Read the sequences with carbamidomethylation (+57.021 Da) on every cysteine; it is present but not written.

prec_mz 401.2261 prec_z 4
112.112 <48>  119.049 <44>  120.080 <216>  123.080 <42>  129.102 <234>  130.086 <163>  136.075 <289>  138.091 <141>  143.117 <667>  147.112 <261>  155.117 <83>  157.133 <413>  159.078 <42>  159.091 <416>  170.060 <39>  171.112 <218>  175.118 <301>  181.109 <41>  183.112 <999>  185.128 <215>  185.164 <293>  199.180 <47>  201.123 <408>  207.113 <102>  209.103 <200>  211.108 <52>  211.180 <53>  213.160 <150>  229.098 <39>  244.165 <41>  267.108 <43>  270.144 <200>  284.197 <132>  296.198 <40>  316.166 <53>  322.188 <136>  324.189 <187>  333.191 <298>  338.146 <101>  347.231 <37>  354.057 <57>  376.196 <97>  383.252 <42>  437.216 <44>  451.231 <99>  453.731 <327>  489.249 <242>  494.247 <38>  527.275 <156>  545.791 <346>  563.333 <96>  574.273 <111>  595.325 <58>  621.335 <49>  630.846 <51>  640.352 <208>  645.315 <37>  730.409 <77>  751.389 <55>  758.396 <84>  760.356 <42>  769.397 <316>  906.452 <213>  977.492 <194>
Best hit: EVLAVLAHELGHWK
Match probability: 0.99
Modified residues: none
Precursor mass error: +1.7 ppm
Matched intensity: 46%
Bond coverage: 10 of 13
Observed mass: 1600.875 Da
Peak identities:
112.112 <48> [n/a]  119.049 <44> [n/a]  120.080 <216> [n/a]  123.080 <42> [n/a]  129.102 <234> [y1-H2O+]  130.086 <163> [y1-NH3+]  136.075 <289> [n/a]  138.091 <141> [n/a]  143.117 <667> [n/a]  147.112 <261> [y1+]  155.117 <83> [n/a]  157.133 <413> [n/a]  159.078 <42> [n/a]  159.091 <416> [imm. W]  170.060 <39> [n/a]  171.112 <218> [n/a]  175.118 <301> [n/a]  181.109 <41> [n/a]  183.112 <999> [n/a]  185.128 <215> [n/a]  185.164 <293> [n/a]  199.180 <47> [n/a]  201.123 <408> [a2+]  207.113 <102> [n/a]  209.103 <200> [n/a]  211.108 <52> [b2-H2O+]  211.180 <53> [n/a]  213.160 <150> [n/a]  229.098 <39> [n/a]  244.165 <41> [n/a]  267.108 <43> [n/a]  270.144 <200> [n/a]  284.197 <132> [int(VLA)]  296.198 <40> [n/a]  316.166 <53> [y2-NH3+]  322.188 <136> [int(LAH)]  324.189 <187> [b3-H2O+]  333.191 <298> [y2+]  338.146 <101> [int(AHE)]  347.231 <37> [n/a]  354.057 <57> [n/a]  376.196 <97> [y6-H2O++]  383.252 <42> [n/a]  437.216 <44> [int(HELG)]  451.231 <99> [int(LAHE)]  453.731 <327> [y7++]  489.249 <242> [y8++]  494.247 <38> [int(LGHW)]  527.275 <156> [y4+]  545.791 <346> [y9++]  563.333 <96> [n/a]  574.273 <111> [n/a]  595.325 <58> [y10++]  621.335 <49> [n/a]  630.846 <51> [y11++]  640.352 <208> [y5+]  645.315 <37> [n/a]  730.409 <77> [n/a]  751.389 <55> [y6-H2O+]  758.396 <84> [n/a]  760.356 <42> [n/a]  769.397 <316> [y6+]  906.452 <213> [y7+]  977.492 <194> [y8+]

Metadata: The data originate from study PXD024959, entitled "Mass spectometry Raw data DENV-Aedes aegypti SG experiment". The study covers Aedes aegypti and Dengue virus. Protein digestion was performed with trypsin.